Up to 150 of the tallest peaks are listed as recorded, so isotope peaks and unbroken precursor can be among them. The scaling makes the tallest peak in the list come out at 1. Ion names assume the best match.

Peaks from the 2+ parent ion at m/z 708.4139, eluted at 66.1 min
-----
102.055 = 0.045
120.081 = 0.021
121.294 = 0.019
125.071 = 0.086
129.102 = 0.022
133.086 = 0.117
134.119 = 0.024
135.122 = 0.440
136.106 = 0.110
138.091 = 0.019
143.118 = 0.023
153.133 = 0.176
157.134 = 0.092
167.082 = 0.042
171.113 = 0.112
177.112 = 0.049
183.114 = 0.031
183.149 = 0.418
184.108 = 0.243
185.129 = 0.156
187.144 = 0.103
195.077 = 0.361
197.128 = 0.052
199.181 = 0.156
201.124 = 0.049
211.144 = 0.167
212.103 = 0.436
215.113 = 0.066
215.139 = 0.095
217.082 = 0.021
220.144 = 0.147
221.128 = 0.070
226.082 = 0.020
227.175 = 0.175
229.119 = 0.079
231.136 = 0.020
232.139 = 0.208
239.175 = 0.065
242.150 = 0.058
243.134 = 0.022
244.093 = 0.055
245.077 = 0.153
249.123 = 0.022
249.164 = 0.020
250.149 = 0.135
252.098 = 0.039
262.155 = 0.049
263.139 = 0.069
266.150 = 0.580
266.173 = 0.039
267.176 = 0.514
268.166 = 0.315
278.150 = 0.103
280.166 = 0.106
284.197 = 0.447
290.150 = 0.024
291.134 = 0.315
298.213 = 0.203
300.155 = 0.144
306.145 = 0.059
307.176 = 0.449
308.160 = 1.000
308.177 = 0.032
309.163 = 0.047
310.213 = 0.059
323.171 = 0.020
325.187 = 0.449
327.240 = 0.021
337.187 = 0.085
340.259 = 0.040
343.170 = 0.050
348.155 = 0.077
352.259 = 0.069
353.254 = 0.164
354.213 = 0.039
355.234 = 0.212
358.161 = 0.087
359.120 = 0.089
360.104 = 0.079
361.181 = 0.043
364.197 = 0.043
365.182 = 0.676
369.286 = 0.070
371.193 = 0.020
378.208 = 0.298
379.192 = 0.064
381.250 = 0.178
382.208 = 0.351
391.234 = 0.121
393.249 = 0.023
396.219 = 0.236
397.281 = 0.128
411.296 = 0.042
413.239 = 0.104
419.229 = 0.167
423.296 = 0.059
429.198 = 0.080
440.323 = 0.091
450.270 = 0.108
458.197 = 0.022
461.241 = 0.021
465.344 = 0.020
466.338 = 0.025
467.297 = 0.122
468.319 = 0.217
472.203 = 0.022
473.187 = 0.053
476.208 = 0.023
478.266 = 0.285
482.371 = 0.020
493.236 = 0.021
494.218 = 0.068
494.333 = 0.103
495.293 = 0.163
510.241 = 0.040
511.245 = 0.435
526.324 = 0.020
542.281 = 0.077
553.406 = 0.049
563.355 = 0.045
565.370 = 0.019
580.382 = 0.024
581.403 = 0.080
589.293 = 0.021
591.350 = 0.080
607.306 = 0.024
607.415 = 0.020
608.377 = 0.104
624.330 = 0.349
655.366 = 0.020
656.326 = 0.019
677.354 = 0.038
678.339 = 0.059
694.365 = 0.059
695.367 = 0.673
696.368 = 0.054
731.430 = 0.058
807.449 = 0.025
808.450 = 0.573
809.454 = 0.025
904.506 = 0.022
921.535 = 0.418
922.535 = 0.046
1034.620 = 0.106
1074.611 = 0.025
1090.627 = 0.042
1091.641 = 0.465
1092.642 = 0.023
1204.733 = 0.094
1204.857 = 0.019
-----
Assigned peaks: 153.133 [y1 +K[Label:13C(6)]], 267.176 [y2 +N], 396.219 [y3 +E], 511.245 [y4 +D], 624.330 [y5 +L], 695.367 [y6 +A], 808.450 [y7 +I], 921.535 [y8 +L], 1034.620 [y9 +L], 1091.641 [y10 +G], 1204.733 [y11 +L], 212.103 [b2 +NP], 325.187 [b3 +L], 382.208 [b4 +G], 495.293 [b5 +L], 608.377 [b6 +L], 135.122 [y1-H2O], 136.106 [y1-NH3], 249.164 [y2-H2O], 250.149 [y2-NH3], 378.208 [y3-H2O], 379.192 [y3-NH3], 493.236 [y4-H2O], 494.218 [y4-NH3], 607.306 [y5-NH3], 677.354 [y6-H2O], 678.339 [y6-NH3], 904.506 [y8-NH3], 1074.611 [y10-NH3], 195.077 [b2-NH3], 307.176 [b3-H2O], 308.160 [b3-NH3], 364.197 [b4-H2O], 365.182 [b4-NH3], 478.266 [b5-NH3], 591.350 [b6-NH3], 184.108 [a2], 354.213 [a4], 467.297 [a5], 580.382 [a6], 143.118 [int. LG-CO], 157.134 [int. IA-CO], 171.113 [int. LG], 183.149 [int. PL-CO], 185.129 [int. IA], 199.181 [int. LL-CO], 201.124 [int. LD-CO], 211.144 [int. PL], 217.082 [int. DE-CO], 226.082 [int. EN-H2O], 227.175 [int. LL], 229.119 [int. LD], 244.093 [int. EN], 245.077 [int. DE], 268.166 [int. PLG], 284.197 [int. LGL], 298.213 [int. LIA], 300.155 [int. ALD], 340.259 [int. LLI], 358.161 [int. LDE], 359.120 [int. DEN], 381.250 [int. PLGL], 397.281 [int. LGLL], 411.296 [int. LLIA], 413.239 [int. IALD], 429.198 [int. ALDE], 472.203 [int. LDEN], 494.333 [int. PLGLL], 607.415 [int. PLGLLI], 102.055 [immonium E], 308.177 [b3-H2O 13C], 309.163 [b3-NH3 13C], 696.368 [y6 13C], 809.454 [y7 13C], 922.535 [y8 13C], 1092.642 [y10 13C]
Sequences that fit: {"NPLGLLIALDENK[Label:13C(6)]": "99%"}
Modifications: a heavy SILAC label on K13 | Molecular formula: C57[13C]6H108N16O20 | Precursor error: +0.4 ppm | Matched intensity: 73% | Backbone bonds with an ion: 11 of 12 | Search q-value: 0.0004 | Protein match: Sucrase-isomaltase, intestinal (Mgam, A0A571BF69) | Organism: Mus musculus

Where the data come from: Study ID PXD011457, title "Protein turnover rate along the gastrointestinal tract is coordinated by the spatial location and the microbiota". Sample species: Mus musculus. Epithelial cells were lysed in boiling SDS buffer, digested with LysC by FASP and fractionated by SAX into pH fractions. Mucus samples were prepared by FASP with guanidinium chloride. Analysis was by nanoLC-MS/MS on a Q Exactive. Sample conditions: treatment: germ-free. Fragmentation was carried out by HCD.